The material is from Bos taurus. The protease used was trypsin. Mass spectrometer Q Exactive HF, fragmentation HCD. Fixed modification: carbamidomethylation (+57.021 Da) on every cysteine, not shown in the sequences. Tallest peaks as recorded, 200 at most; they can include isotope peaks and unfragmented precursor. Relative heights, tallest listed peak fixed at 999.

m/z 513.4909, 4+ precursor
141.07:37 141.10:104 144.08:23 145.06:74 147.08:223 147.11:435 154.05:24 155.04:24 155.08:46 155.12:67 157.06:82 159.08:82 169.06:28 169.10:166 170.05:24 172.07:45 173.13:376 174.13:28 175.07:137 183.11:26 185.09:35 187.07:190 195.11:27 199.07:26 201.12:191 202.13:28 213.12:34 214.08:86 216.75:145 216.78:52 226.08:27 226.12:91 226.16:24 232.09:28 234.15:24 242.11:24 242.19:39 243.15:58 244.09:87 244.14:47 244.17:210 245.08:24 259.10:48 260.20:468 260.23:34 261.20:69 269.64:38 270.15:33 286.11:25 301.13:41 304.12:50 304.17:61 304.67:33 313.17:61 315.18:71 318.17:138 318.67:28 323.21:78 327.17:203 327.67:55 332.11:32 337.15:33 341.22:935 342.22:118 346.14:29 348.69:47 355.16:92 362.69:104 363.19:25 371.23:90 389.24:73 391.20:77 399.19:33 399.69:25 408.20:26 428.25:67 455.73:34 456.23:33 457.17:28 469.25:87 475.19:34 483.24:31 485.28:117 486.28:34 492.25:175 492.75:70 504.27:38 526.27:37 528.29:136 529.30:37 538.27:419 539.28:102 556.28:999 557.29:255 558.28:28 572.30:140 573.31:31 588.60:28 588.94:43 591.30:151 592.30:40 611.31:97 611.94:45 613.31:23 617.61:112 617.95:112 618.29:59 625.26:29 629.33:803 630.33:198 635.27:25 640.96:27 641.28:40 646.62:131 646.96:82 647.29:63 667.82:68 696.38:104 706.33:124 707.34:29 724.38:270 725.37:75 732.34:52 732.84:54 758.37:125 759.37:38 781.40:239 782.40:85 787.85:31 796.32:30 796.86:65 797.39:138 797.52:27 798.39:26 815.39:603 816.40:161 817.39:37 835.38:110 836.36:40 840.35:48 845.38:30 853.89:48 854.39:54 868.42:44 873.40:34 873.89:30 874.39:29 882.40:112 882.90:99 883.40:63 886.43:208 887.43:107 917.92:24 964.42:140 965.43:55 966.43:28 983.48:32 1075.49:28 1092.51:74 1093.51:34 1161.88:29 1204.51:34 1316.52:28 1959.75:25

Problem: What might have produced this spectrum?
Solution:
* LSSGNEENKKEEDSDEIK (0.99)

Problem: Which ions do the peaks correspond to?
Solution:
* 260.20 = y_2
* 147.11 = y_1
* 173.13 = a_2
* 327.17 = b_4-H2O
* 201.12 = b_2
* 591.30 = y_5
* 964.42 = y_8
* 646.62 = y_17³⁺
* 706.33 = y_6
* 617.61 = y_16³⁺
* 882.40 = y_15²⁺
* 835.38 = y_7
* 882.90 = y_15²⁺ iso1
* 371.23 = y_3-H2O
* 214.08 = internal SSG-H2O
* 646.96 = y_17³⁺ iso1
* 1092.51 = y_9
* 389.24 = y_3
* 261.20 = y_2 iso1
* 667.82 = y_11²⁺
* 796.86 = y_13²⁺
* 647.29 = y_17³⁺ iso2
* 883.40 = y_15²⁺ iso2
* 965.43 = y_8 iso1
* 732.84 = y_12²⁺ iso1
* 854.39 = y_14²⁺ iso1
* 732.34 = y_12²⁺
* 259.10 = internal SGN
* 853.89 = y_14²⁺
* 592.30 = y_5 iso1
* 242.19 = y_2-H2O
* 504.27 = y_4
* 1093.51 = y_9 iso1
* 873.40 = y_15-H2O²⁺
* 332.11 = internal EDS
* 787.85 = y_13-H2O²⁺
* 845.38 = y_14-NH3²⁺
* 707.34 = y_6 iso1
* 346.14 = internal SSGN
* 966.43 = y_8 iso2
* 232.09 = internal SSG
* 588.60 = y_15³⁺
* 174.13 = a_2 iso1
* 1075.49 = y_9-NH3
* 202.13 = b_2 iso1
* 183.11 = b_2-H2O

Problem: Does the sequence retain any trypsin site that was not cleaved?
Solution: Missed after K9 and K10; count 2.

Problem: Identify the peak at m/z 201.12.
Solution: m/z 201.12, ion b_2, the first 2 residues (LS), charge 1+.